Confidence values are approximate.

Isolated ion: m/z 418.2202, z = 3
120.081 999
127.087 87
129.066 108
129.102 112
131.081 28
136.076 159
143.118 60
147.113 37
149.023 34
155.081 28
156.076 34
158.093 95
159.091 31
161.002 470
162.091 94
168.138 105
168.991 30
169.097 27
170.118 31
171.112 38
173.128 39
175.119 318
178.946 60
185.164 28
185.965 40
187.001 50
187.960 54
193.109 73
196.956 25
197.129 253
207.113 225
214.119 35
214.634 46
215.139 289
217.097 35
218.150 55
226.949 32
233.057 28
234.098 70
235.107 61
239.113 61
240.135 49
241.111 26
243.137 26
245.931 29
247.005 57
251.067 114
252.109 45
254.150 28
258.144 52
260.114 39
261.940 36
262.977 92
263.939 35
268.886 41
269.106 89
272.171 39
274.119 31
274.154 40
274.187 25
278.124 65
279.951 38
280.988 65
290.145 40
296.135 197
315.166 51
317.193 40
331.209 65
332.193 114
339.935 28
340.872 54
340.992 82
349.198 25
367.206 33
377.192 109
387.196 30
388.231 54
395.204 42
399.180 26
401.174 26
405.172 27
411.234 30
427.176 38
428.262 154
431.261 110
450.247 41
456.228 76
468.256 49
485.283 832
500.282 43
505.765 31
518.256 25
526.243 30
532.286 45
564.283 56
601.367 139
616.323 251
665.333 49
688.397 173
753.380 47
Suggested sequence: EIVGTHMPAAAR
Conf.: 0.99
Bonds covered: 8 of 11
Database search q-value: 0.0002
Protein match: Cinnamyl-alcohol dehydrogenase family/CAD family (PTSG_01107, F2U0U2)
Organism: Salpingoeca rosetta
Residues the ladder does not order: E1-I2, G4-T5
Peak labels: 158.093 is y1-17 | 175.119 is y1 | 214.119 is internal AAA | 215.139 is a2 | 240.135 is internal PAA | 243.137 is b2 | 258.144 is internal VGT | 278.124 is internal GTH-18 | 296.135 is internal GTH | 317.193 is y3 | 377.192 is y7(2+) | 388.231 is y4 | 395.204 is internal VGTH | 427.176 is internal GTHM | 456.228 is y9(2+) | 468.256 is y5-17 | 485.283 is y5 | 505.765 is y10(2+) | 616.323 is y6 | 753.380 is y7

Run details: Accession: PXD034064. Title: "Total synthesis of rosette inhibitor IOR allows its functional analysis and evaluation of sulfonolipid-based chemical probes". The protein sample was treated with trypsin for digestion.